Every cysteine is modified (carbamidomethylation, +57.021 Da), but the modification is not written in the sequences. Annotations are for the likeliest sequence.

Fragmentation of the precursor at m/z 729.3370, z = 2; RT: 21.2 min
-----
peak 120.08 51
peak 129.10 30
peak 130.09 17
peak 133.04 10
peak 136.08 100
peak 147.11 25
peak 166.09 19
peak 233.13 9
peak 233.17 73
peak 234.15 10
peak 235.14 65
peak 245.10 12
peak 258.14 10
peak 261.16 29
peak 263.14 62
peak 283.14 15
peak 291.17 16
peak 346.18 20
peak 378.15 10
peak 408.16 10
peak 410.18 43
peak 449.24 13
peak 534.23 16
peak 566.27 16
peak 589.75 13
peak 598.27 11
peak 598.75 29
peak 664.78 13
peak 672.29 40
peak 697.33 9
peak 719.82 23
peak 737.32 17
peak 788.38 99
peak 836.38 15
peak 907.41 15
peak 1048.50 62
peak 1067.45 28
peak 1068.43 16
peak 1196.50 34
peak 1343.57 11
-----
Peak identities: 147.11 -> y1+ +K | 788.38 -> y7+ | 1048.50 -> y9+ +PY | 598.27 -> y10++ +M[Oxidation] | 263.14 -> b2+ +YV | 410.18 -> b3+ +M[Oxidation] | 129.10 -> y1-H2O+ | 130.09 -> y1-NH3+ | 258.14 -> y2-H2O+ | 566.27 -> y10-CH4SO++ | 346.18 -> b3-CH4SO+ | 235.14 -> a2+ | 697.33 -> precursor-CH4SO++ | 245.10 -> internal M[Oxidation]P | 283.14 -> internal PGQ | 408.16 -> internal M[Oxidation]PY | 136.08 -> imm(Y)
Suggested sequence: YVM[Oxidation]PYPGQTEEK
Certainty: 90%
Modifications: oxidation on M3 | Elemental formula: C65H96N14O22S | Theoretical neutral mass: 1456.6544 Da | Precursor mass error: +3.4 ppm | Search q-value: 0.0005 | Protein match: Alpha-2-macroglobulin (LOC106580921, A0A1S3NRT6) | Protein's organism: Salmo salar | Measured neutral mass: 1456.659 Da | Order not fixed by the main ion series: Y1-V2, P4-Y5, P6-E11

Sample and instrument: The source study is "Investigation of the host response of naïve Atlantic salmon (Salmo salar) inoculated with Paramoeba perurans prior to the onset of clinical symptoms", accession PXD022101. The sample derives from Salmo salar. Recorded for this sample: material: blood serum. The protease here was trypsin. The mass spectrometer used was Q Exactive, with HCD as the fragmentation method.